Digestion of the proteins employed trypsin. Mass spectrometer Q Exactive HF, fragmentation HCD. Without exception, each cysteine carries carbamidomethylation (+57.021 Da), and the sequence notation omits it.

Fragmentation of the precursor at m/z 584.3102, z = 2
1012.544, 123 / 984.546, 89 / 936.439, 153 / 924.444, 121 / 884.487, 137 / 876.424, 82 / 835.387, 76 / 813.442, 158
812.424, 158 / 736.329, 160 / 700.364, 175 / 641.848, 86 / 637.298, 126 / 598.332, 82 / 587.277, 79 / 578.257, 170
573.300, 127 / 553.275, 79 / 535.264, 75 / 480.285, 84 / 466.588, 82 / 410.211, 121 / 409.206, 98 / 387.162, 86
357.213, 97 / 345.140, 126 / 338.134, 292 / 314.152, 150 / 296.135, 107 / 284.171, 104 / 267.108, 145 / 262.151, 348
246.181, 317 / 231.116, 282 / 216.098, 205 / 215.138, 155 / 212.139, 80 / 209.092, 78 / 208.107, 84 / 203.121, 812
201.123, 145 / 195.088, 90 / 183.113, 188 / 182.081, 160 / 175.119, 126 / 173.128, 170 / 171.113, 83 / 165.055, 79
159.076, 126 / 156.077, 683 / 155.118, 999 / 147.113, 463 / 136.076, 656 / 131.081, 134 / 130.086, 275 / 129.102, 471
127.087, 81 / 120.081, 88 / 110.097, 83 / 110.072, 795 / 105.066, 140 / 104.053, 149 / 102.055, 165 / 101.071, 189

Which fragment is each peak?
156.077 [y1], 387.162 [b3], 587.277 [b5], 700.364 [b6], 813.442 [b7], 884.487 [b8], 1012.544 [b9], 267.108 [y2-NH3], 984.546 [a9], 101.071 [imm Q], 110.072 [imm H]

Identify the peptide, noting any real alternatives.
RDDSILLAQH [0.99]

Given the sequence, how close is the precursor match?
Referenced to the computed m/z of 584.3095, the error is +1.3 ppm.

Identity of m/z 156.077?
The ion y1 accounts for m/z 156.077: the last residue (H), charge 1+.